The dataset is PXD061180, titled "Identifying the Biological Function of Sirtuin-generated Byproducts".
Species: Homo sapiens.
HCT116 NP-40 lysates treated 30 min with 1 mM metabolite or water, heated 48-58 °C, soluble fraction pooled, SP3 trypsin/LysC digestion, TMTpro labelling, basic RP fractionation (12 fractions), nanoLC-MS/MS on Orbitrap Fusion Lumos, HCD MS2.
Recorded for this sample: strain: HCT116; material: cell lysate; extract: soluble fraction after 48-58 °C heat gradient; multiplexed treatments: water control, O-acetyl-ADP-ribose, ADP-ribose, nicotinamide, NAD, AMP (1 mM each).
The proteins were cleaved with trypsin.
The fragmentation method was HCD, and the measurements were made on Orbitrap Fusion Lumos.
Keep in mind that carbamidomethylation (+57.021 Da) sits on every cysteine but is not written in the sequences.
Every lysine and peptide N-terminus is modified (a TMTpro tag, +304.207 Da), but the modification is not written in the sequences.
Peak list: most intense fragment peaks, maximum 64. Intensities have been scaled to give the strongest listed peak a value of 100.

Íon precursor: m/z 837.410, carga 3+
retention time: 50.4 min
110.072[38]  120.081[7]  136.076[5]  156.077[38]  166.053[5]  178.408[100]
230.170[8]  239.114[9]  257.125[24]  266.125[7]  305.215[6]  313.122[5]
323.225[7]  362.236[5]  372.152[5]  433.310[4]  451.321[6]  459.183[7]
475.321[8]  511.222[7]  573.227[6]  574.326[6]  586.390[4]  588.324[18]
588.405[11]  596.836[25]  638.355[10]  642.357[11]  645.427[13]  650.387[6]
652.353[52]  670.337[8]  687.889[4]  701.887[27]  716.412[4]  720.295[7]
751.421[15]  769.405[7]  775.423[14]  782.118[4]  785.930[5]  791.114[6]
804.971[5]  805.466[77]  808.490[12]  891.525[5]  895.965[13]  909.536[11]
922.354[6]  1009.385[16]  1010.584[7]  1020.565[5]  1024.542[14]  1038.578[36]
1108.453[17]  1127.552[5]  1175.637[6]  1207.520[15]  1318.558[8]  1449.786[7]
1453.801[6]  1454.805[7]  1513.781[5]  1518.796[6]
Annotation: 156.077: y1 +H; 257.125: y2 +T; 372.152: y3 +D; 459.183: y4 +S; 573.227: y5 +N; 720.295: y6 +F; 922.354: y8 +SD; 1009.385: y9 +S; 1108.453: y10 +V; 1207.520: y11 +V; 362.236: b1 +G; 475.321: b2 +I; 588.405: b3 +L; 645.427: b4 +G; 808.490: b5 +Y; 909.536: b6 +T; 1038.578: b7 +E; 1175.637: b8 +H; 588.324: b8^2; 652.353: b9^2 +Q; 701.887: b10^2 +V; 751.421: b11^2 +V; 895.965: b14^2 +SSD; 1127.552: b18^2; 239.114: y2-H2O; 1318.558: y12-NH3; 891.525: b6-H2O; 1020.565: b7-H2O; 785.930: b12-H2O^2; 1010.584: a7; 266.125: internal-HQ; 110.072: H immonium; 120.081: F immonium; 136.076: Y immonium; 305.215: whole tag
Call: GILGYTEHQVVSSDFNSDTH
How sure: high
Chemical formula: C103[13C]7H165N27[15N]2O38
Calculated monoisotopic mass: 2509.2046 Da
Intensity explained: 56%
Cleavages seen: 18 of 19
Source protein: Glyceraldehyde-3-phosphate dehydrogenase (GAPDH, P04406)
Residues: 272-291
Organism: Homo sapiens
Measured neutral mass: 2509.208 Da
Cleavage: one end was not made by the enzyme